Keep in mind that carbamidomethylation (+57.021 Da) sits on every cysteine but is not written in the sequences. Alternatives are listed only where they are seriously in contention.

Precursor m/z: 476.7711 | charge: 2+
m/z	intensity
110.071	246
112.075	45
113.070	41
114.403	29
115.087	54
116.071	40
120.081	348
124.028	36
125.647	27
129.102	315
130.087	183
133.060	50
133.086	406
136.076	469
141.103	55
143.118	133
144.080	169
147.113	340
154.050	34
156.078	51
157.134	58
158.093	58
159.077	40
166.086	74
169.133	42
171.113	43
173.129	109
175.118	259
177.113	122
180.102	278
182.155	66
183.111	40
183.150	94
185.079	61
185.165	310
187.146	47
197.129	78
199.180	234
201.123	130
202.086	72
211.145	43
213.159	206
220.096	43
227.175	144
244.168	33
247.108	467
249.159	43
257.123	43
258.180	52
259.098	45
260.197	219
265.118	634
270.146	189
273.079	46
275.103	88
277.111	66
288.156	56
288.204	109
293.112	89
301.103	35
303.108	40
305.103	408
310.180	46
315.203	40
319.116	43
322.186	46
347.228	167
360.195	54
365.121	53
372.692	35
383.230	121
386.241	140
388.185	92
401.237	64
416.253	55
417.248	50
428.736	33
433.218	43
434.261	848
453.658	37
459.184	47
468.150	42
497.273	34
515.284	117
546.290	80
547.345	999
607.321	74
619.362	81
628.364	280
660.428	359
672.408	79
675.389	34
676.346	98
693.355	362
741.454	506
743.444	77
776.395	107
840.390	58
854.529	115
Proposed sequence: EYIISSLK, 99%
Mass error: -0.1 ppm
From protein: Sodium-dependent phosphate transport protein 4 (SLC17A3, O00476)
Species: Homo sapiens
Neutral mass: 951.528 Da
Peak labels: y1 (147.113) | y2 (260.197) | y3 (347.228) | y4 (434.261) | y5 (547.345) | y6 (660.428) | b2 (293.112) | y1-H2O (129.102) | y1-NH3 (130.087) | y4-H2O (416.253) | b2-H2O (275.103) | b3-H2O (388.185) | a2 (265.118) | internal ISS-H2O (270.146) | internal ISS (288.156) | internal IISS (401.237) | imm. Y (136.076)

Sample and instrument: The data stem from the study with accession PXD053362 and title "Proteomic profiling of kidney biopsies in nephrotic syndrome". The material is from Homo sapiens. Experimental condition: material: laser-microdissected kidney biopsy tissue (FFPE); clinical group: idiopathic nephrotic syndrome. For digestion, trypsin was used. MS2 spectra: HCD, acquired on Orbitrap Exploris 480.